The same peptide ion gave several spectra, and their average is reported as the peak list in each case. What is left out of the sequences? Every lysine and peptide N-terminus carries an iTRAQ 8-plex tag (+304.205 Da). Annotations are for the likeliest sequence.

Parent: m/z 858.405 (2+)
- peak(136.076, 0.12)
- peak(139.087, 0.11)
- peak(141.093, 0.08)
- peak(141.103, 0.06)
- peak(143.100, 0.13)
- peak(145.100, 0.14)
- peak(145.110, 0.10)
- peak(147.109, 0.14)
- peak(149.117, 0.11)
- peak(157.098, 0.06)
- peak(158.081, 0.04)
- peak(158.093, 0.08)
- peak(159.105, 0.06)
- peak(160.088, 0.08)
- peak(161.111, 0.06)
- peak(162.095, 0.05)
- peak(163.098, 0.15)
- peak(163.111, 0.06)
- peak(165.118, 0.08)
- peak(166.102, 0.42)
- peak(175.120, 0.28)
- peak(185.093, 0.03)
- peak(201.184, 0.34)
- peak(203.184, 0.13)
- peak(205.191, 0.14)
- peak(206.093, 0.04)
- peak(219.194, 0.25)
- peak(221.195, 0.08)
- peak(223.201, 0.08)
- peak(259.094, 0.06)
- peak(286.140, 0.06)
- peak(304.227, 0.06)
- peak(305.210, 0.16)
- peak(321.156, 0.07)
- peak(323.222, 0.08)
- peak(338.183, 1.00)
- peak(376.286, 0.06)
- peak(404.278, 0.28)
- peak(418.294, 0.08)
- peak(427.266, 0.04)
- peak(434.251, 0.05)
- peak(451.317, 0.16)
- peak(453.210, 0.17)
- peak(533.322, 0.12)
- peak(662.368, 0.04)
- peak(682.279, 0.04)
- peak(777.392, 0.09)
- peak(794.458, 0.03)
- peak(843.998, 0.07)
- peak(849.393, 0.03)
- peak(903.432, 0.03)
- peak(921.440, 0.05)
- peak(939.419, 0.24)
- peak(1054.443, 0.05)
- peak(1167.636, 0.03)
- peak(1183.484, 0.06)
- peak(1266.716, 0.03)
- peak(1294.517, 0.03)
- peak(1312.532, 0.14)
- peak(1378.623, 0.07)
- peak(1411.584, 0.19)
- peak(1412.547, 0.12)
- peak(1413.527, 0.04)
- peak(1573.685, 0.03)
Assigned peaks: 175.12 y1 +R; 338.18 y2 +Y; 453.21 y3 +D; 682.28 y5 +ND; 939.42 y8 +GSI; 1054.44 y9 +D; 1183.48 y10 +E; 1312.53 y11 +E; 404.28 b1 +V; 533.32 b2 +E; 662.37 b3 +E; 777.39 b4 +D; 921.44 b6 +GS; 1378.62 b10; 158.09 y1-NH3; 321.16 y2-NH3; 1294.52 y11-H2O; 903.43 b6-H2O; 376.29 a1; 849.39 parent-H2O 2+; 259.09 int EE; 136.08 immonium Y; 305.21 intact tag
Putative IDs: {"VEEDGSINDDYR": "99%"}
Monoisotopic mass: 1714.7953 Da | Intensity explained: 44% | Backbone bonds with an ion: 9 of 11 | Protein match: 6-phospho-beta-glucosidase BglA (bglA, Q46829) | Organism: Escherichia coli

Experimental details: Origin (species): Escherichia coli. Peptide fragmentation: HCD.